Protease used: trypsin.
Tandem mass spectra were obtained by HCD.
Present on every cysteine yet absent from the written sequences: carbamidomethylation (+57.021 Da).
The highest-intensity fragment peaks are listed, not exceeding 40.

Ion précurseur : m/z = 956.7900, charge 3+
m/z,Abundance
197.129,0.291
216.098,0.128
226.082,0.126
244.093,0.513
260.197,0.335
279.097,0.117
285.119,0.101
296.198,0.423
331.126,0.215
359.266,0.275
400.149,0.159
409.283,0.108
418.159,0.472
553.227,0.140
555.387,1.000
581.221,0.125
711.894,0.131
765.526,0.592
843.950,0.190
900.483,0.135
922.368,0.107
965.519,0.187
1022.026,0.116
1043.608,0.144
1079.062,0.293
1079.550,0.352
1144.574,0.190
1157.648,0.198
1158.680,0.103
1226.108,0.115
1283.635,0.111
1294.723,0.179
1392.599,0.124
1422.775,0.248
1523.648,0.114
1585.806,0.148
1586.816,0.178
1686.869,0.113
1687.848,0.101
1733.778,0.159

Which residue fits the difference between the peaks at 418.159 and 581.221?
The residue mass of tyrosine (Y) is 163.063, which matches the gap of 163.062.

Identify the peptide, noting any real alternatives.
SSQDYMNNELTYGAHNYDPIPVVLK
How sure: 0.99

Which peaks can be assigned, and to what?
y5 555.387; y7 765.526; internal QD 244.093; b4 418.159; internal PVV 296.198; y2 260.197; y19++ 1079.062; internal PV 197.129; y3 359.266; y13 1422.775; internal SQD 331.126; y10 1157.648; y20++ 1144.574; y15++ 843.950; y11 1294.723; y14 M+1 1586.816; b4-H2O 400.149; y14 1585.806; y9 1043.608; a5 553.227; y16++ 900.483; y13++ 711.894; internal SQ 216.098; b5 581.221; internal DY 279.097; y18++ 1022.026; y21++ 1226.108; y15 1686.869; y22++ 1283.635; internal IPVV 409.283; b3-H2O 285.119

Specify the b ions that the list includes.
b4 and b5.

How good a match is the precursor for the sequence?
The calculated m/z comes out at 956.7885, for an error of +1.6 ppm.